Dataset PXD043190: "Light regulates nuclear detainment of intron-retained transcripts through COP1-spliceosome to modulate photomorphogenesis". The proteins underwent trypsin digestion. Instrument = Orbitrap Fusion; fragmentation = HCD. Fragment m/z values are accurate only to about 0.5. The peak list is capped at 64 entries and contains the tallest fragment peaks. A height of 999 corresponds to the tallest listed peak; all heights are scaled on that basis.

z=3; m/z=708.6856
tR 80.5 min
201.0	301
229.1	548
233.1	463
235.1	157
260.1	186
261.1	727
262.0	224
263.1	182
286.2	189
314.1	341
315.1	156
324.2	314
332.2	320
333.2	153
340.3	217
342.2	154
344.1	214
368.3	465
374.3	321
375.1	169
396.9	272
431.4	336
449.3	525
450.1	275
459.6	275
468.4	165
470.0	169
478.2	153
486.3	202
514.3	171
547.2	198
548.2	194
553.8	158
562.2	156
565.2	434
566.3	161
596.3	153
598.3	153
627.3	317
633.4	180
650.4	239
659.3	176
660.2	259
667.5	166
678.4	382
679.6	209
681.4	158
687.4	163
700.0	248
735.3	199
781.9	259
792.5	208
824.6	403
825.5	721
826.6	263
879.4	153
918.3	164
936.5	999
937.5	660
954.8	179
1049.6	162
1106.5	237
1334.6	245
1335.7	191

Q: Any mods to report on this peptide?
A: No, none to report.

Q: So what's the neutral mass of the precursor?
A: Taking the proton mass 1.00728 off the m/z and then multiplying by 3 gives 2123.035 Da.

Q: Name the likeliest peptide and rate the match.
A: HADPGSLGGSGLGLDPMLPYLG (prob. 99%)

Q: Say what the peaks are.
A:
mz,ion
449.3,y4
324.2,b3
478.2,b5
565.2,b6
678.4,b7
735.3,b8
368.3,b8++
792.5,b9
396.9,b9++
879.4,b10
936.5,b11
1049.6,b12
1106.5,b13
553.8,b13++
1334.6,b15
781.9,b17++
547.2,b6-H2O
431.4,y4-H2O or b10-H2O++
566.3,b6 13C
679.6,b7 13C
937.5,b11 13C
1335.7,b15 13C

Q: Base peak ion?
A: What appears at m/z 936.5 is b11, namely the first 11 residues (HADPGSLGGSG), charge 1+.